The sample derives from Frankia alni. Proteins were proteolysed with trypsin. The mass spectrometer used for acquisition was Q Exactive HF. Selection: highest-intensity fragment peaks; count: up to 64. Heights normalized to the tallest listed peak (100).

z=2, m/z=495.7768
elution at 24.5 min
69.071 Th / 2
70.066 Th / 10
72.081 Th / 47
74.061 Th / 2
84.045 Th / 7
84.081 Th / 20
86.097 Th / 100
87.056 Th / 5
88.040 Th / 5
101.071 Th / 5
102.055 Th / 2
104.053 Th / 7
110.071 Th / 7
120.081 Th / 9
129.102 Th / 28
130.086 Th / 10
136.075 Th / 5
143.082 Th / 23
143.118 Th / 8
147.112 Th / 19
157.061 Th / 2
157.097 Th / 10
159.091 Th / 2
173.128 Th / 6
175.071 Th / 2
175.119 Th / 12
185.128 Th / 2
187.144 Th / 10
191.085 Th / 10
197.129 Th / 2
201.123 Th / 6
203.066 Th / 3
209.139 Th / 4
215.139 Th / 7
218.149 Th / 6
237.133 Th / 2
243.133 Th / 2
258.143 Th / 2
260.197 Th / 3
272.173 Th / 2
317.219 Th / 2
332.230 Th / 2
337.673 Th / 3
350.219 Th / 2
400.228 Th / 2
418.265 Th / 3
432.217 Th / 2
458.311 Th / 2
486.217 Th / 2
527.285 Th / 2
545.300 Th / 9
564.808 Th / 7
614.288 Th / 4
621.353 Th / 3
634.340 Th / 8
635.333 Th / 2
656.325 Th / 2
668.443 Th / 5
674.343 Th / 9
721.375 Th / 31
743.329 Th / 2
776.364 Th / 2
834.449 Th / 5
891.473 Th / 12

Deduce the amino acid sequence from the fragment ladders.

The neutral mass calculated from the precursor m/z 495.7768 and charge 2+ is 989.539 Da.

From the C-terminus, the y series, with water plus one proton (19.018) as its origin:
y1 147.112: +128.094 = K
y2 218.149: +71.037 = A
y3 317.219: +99.070 = V
y4 418.265: +101.046 = T
y6 634.340: +216.075 = a gap that could be D + T, or E + S
y7 721.375: +87.035 = S
y8 834.449: +113.074 = L/I
y9 891.473: +57.024 = G
Beyond the last y ion, up to the whole peptide (MH+): 99.07 = V

Take a proton (1.007) as the start and read the b series from the N-terminus:
b? 157.097: +156.090 = a gap that could be R, or G + V
b? 674.343: +517.246 = an unread stretch
Step from the last b ion to MH+ less water: 298.19 = an unread stretch

What the steps support is VGLS(216.075 Da)TVAK; they leave the rest open. L is written for L/I.

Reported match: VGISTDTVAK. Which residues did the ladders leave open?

TD weighs 216.075, for the gap of 216.075.
Calculated mass 989.539 Da; observed 989.539 Da.

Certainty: firm
Peak annotations:
86.097 → immonium L/I
72.081 → immonium V
721.375 → y7
129.102 → a2
84.081 → immonium K-NH3
147.112 → y1
891.473 → y9
130.086 → y1-NH3
157.097 → b2
674.343 → b7
634.340 → y6
218.149 → y2
201.123 → y2-NH3
88.040 → immonium D
834.449 → y8
418.265 → y4
258.143 → y5-H2O²⁺
74.061 → immonium T
317.219 → y3
656.325 → b7-H2O